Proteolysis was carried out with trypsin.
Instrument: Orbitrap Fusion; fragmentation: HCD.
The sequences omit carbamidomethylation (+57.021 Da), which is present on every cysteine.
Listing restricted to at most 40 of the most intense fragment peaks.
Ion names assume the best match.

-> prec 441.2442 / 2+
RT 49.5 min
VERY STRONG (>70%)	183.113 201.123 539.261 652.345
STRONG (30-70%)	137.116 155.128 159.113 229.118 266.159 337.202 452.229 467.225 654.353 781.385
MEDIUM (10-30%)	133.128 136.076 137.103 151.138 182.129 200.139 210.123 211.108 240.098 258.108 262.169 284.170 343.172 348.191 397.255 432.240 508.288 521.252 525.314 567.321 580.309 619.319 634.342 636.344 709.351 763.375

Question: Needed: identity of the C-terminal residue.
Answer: That is lysine (K).

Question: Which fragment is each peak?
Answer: y1-H2O 137.116, y1 155.128, a2 200.139, b2-H2O 210.123, b2-NH3 211.108, y2-H2O 266.159, y2 284.170, y3 397.255, p-H2O^2 432.240, b4-H2O 467.225, y4-NH3 508.288, y4 525.314, b5-H2O 580.309, y5-H2O 636.344, y5 654.353, b6-H2O 709.351

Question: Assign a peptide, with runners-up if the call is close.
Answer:
- QVEQLEK(+8.01) (99%)

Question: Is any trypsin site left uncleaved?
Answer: No, none.

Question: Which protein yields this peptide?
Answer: Eukaryotic translation initiation factor 3 subunit A (EIF3A, Q14152), residues 673 to 679.

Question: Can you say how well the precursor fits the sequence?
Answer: Compared with the calculated m/z (441.2445), the error amounts to -0.8 ppm.

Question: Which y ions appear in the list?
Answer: y1, y2, y3, y4 and y5.